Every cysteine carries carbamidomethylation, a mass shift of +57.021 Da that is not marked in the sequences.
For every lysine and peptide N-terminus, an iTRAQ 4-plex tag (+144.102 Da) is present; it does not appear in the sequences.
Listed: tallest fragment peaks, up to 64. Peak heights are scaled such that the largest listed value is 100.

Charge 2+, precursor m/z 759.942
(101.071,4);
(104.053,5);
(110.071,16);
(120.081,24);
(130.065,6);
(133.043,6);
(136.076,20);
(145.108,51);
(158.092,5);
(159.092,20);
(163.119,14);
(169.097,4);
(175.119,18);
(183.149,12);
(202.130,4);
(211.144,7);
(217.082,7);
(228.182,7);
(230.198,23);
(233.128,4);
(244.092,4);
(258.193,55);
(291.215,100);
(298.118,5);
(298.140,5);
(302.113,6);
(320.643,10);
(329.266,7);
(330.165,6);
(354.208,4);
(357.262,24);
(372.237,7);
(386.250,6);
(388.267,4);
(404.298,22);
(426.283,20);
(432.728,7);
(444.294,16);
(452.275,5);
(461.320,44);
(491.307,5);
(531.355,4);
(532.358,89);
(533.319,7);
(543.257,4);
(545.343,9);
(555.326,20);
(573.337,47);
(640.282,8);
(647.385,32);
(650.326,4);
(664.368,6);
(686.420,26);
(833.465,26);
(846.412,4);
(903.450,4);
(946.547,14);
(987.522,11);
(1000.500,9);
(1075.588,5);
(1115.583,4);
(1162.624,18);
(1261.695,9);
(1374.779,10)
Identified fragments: [(291.215, "y1+ +K"), (404.298, "y2+ +I"), (461.320, "y3+ +G"), (532.358, "y4+ +A"), (647.385, "y5+ +D"), (833.465, "y6+ +W"), (946.547, "y7+ +L"), (1075.588, "y8+ +E"), (1162.624, "y9+ +S"), (1261.695, "y10+ +V"), (258.193, "b1+ +L"), (357.262, "b2+ +V"), (444.294, "b3+ +S"), (573.337, "b4+ +E"), (686.420, "b5+ +L"), (987.522, "b7+ +WD"), (1115.583, "b9+ +AG"), (426.283, "b3-H2O+"), (555.326, "b4-H2O+"), (230.198, "a1+"), (329.266, "a2+"), (545.343, "a4+"), (217.082, "internal SE"), (244.092, "internal DAG"), (302.113, "internal WD"), (330.165, "internal SEL"), (159.092, "immonium W"), (145.108, "tag ion")]
Proposed peptide: LVSELWDAGIK (99%)
Modified residues: only the fixed ones
Matched intensity: 72%
Cleavages seen: 10 of 10
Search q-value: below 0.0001
Source protein: Histidine--tRNA ligase, cytoplasmic (Hars1, Q61035)
Protein positions: 427-437
Measured neutral mass: 1517.869 Da

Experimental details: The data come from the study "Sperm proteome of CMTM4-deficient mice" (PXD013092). Biological source: Mus musculus. Recorded for this sample: material: sperm; itraq mix: Cmtm4 knockout and wild type. Digestion: trypsin. The mass spectrometer used for acquisition was Q Exactive.